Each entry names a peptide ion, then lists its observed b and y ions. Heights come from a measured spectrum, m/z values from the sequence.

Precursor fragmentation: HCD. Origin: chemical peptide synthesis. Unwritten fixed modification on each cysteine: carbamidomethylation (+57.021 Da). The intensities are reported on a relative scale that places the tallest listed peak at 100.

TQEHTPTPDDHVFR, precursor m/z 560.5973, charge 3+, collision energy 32
175.119 24 y(1)
230.114 41 b(2)
279.661 43 y(4)^2+
322.187 24 y(2)
337.174 53 y(5)^2+
359.156 14 b(3)
398.185 9 b(7)^2+
421.256 45 y(3)
443.214 89 y(7)^2+
496.215 22 b(4)
542.265 23 y(9)^2+
558.315 49 y(4)
592.788 19 y(10)^2+
597.263 43 b(5)
661.318 12 y(11)^2+
673.342 30 y(5)
725.839 10 y(12)^2+
788.369 25 y(6)
795.363 26 b(7)
885.421 100 y(7)
892.416 43 b(8)
1007.443 12 b(9)
1083.522 32 y(9)
1122.470 15 b(10)

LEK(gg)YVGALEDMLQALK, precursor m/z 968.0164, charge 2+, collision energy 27
147.113 4 y(1)
260.197 6 y(2)
331.234 10 y(3)
459.293 8 y(4)
485.272 43 b(3)
572.377 4 y(5)
648.335 28 b(4)
703.417 8 y(6)
747.404 54 b(5)
804.425 9 b(6)
818.444 22 y(7)
838.422 4 b(14)^2+
846.953 39 y(14)^2+
875.462 15 b(7)
911.474 14 y(15)^2+
947.487 18 y(8)
988.546 10 b(8)
1060.571 23 y(9)
1117.589 4 b(9)
1131.608 17 y(10)
1188.629 100 y(11)
1232.616 3 b(10)
1287.698 48 y(12)
1450.761 33 y(13)

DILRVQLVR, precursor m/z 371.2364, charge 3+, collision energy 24
175.119 2 y(1)
229.118 3 b(2)
274.187 1 y(2)
385.753 7 y(6)^2+
387.271 3 y(3)
442.295 100 y(7)^2+
498.303 2 b(4)
498.837 1 y(8)^2+
515.330 1 y(4)
614.398 2 y(5)

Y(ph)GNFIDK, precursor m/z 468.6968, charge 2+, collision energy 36
147.113 49 y(1)
262.140 100 y(2)
301.058 24 b(2)
375.224 28 y(3)
415.101 17 b(3)
522.292 14 y(4)
562.170 17 b(4)
636.335 7 y(5)
693.357 17 y(6)

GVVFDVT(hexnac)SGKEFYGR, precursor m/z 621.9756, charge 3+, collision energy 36
157.097 79 b(2)
175.119 16 y(1)
232.140 19 y(2)
256.166 88 b(3)
395.204 10 y(3)
428.719 6 y(7)^2+
472.235 19 y(8)^2+
518.261 17 b(5)
542.272 48 y(4)
671.315 41 y(5)
799.410 20 y(6)
856.431 69 y(7)
943.463 100 y(8)

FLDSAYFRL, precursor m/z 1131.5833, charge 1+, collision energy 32
261.160 3 b(2)
288.203 3 y(2)
376.187 6 b(3)
435.271 3 y(3)
463.219 2 b(4)
534.256 7 b(5)
598.335 2 y(4)
669.372 5 y(5)
697.319 5 b(6)
756.404 100 y(6)
844.388 2 b(7)
871.431 5 y(7)
1000.489 11 b(8)

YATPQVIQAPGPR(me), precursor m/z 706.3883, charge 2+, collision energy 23
235.108 7 b(2)
336.155 8 b(3)
440.262 9 y(4)
511.299 7 y(5)
538.814 100 y(10)^2+
561.267 1 b(5)
589.338 28 y(11)^2+
639.357 10 y(6)
660.335 4 b(6)
752.441 14 y(7)
773.419 2 b(7)
851.510 6 y(8)
901.478 2 b(8)
972.515 3 b(9)
979.568 2 y(9)
1076.621 17 y(10)
1177.669 1 y(11)

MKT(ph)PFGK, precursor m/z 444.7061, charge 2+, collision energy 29
147.113 20 y(1)
204.134 40 y(2)
224.631 1 y(4)^2+
260.143 64 b(2)
351.203 16 y(3)
379.186 31 y(6)^2+
441.157 10 b(3)
448.255 100 y(4)
629.269 15 y(5)
685.278 1 b(5)
757.364 45 y(6)

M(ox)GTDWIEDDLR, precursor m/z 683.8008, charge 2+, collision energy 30
175.119 11 y(1)
205.064 64 b(2)
288.203 87 y(2)
306.112 14 b(3)
403.230 16 y(3)
421.139 24 b(4)
473.735 3 y(7)^2+
518.257 21 y(4)
607.218 13 b(5)
647.299 100 y(5)
720.302 5 b(6)
760.384 93 y(6)
946.463 65 y(7)
1061.490 63 y(8)
1079.399 1 b(9)
1162.537 18 y(9)
1219.559 16 y(10)

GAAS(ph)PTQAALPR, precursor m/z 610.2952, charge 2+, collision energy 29
129.066 25 b(2)
175.119 63 y(1)
200.103 12 b(3)
272.172 93 y(2)
385.256 44 y(3)
427.248 24 y(8)^2+
456.293 36 y(4)
527.330 65 y(5)
581.784 41 y(11)^2+
655.389 43 y(6)
756.436 44 y(7)
853.489 100 y(8)

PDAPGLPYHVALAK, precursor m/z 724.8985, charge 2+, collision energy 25
147.113 5 y(1)
213.087 30 b(2)
218.150 7 y(2)
284.124 55 b(3)
331.234 4 y(3)
381.177 2 b(4)
402.271 8 y(4)
438.198 5 b(5)
449.761 3 y(8)^2+
501.340 3 y(5)
506.303 2 y(9)^2+
534.814 1 y(10)^2+
551.282 26 b(6)
559.785 6 b(11)^2+
583.340 78 y(11)^2+
616.327 5 b(12)^2+
618.859 74 y(12)^2+
638.398 5 y(6)
651.846 5 b(13)^2+
676.372 7 y(13)^2+
801.462 2 y(7)
898.515 100 y(8)
1011.599 5 y(9)
1047.526 4 b(10)
1068.620 15 y(10)
1118.563 5 b(11)
1165.673 73 y(11)
1231.647 7 b(12)
1236.710 8 y(12)
1302.684 4 b(13)
1351.737 6 y(13)

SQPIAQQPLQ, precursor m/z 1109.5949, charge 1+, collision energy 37
147.076 56 y(1)
216.098 100 b(2)
260.160 42 y(2)
313.151 28 b(3)
357.213 63 y(3)
426.235 12 b(4)
485.272 6 y(4)
497.272 15 b(5)
625.330 8 b(6)
753.389 2 b(7)